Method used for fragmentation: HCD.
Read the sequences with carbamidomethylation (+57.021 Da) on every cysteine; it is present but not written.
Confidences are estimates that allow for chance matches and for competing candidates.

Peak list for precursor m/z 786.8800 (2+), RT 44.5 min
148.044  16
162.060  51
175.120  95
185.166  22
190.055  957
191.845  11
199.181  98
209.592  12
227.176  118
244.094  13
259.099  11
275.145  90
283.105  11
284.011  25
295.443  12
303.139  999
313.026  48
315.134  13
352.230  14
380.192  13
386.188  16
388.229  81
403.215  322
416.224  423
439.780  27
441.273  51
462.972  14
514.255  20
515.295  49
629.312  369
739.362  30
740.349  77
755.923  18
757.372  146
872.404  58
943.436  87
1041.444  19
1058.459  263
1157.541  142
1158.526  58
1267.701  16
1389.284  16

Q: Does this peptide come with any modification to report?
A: Yes. To report: acetylation on the N-terminus and oxidation on M1.

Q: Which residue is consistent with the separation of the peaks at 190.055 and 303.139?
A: That is a gap of 113.084, so it matches leucine or isoleucine (L/I) (residue mass 113.084).

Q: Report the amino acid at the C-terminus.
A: Arginine [R].

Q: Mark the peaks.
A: 175.120 -> y1 +R, 403.215 -> y3 +PM, 629.312 -> y5 +PE, 757.372 -> y6 +Q, 872.404 -> y7 +D, 943.436 -> y8 +A, 1058.459 -> y9 +D, 1157.541 -> y10 +V, 190.055 -> b1 +[Acetyl]-M[Oxidation], 303.139 -> b2 +L, 416.224 -> b3 +L, 515.295 -> b4 +V, 386.188 -> y3-NH3, 739.362 -> y6-H2O, 740.349 -> y6-NH3, 1041.444 -> y9-NH3, 162.060 -> a1, 275.145 -> a2, 388.229 -> a3, 199.181 -> int LL-CO, 227.176 -> int LL, 244.094 -> int DQ, 315.134 -> int ADQ, 441.273 -> int LLVD

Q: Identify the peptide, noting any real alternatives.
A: [Acetyl]-M[Oxidation]LLVDADQPEPMR
Confidence: 0.99

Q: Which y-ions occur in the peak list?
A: y1, y3, y5, y6, y7, y8, y9 and y10.